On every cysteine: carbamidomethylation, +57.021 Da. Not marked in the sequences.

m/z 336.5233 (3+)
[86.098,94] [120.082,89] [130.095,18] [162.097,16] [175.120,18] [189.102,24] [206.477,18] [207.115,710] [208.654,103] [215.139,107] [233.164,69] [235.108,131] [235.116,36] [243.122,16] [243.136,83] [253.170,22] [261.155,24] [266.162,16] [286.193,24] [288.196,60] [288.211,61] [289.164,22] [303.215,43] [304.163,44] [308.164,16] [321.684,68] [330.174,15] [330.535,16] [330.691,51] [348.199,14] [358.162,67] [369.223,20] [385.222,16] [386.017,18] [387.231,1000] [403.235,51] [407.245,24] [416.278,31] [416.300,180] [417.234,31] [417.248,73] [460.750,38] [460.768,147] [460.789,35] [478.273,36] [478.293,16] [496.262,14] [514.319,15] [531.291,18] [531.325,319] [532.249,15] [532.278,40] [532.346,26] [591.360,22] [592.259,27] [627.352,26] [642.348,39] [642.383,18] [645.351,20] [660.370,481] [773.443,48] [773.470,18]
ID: SFLEDIRK
P(correct): 0.99
Error: +3.3 ppm
Explained intensity: 77%
Species: Homo sapiens
Observed mass: 1006.548 Da
Stretches of unproven order: R7-K8
Peaks accounted for:
[86.098,94][imm. L/I] [120.082,89][imm. F] [130.095,18][none] [162.097,16][none] [175.120,18][none] [189.102,24][none] [206.477,18][none] [207.115,710][a2] [208.654,103][y3^2+] [215.139,107][int. LE-28] [233.164,69][none] [235.108,131][b2] [235.116,36][none] [243.122,16][none] [243.136,83][int. LE] [253.170,22][none] [261.155,24][none] [266.162,16][y4^2+] [286.193,24][none] [288.196,60][none] [288.211,61][none] [289.164,22][none] [303.215,43][y2] [304.163,44][none] [308.164,16][none] [321.684,68][y5-18^2+] [330.174,15][none] [330.535,16][none] [330.691,51][y5^2+] [348.199,14][none] [358.162,67][int. LED] [369.223,20][none] [385.222,16][int. DIR] [386.017,18][none] [387.231,1000][y6^2+] [403.235,51][none] [407.245,24][none] [416.278,31][none] [416.300,180][y3] [417.234,31][none] [417.248,73][none] [460.750,38][none] [460.768,147][y7^2+] [460.789,35][none] [478.273,36][none] [478.293,16][none] [496.262,14][none] [514.319,15][none] [531.291,18][none] [531.325,319][y4] [532.249,15][none] [532.278,40][none] [532.346,26][none] [591.360,22][none] [592.259,27][b5] [627.352,26][none] [642.348,39][y5-18] [642.383,18][none] [645.351,20][none] [660.370,481][y5] [773.443,48][y6] [773.470,18][none]

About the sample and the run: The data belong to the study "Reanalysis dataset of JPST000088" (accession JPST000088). The biological material was derived from Homo sapiens. Human dermal fibroblast proteome digested, analysed without prefractionation on a two-meter-long monolithic silica C18 capillary column coupled to a TripleTOF 5600; searched with ProteinPilot, X!Tandem and Comet at 1% FDR. The protease here was trypsin. The instrument used was TripleTOF 5600.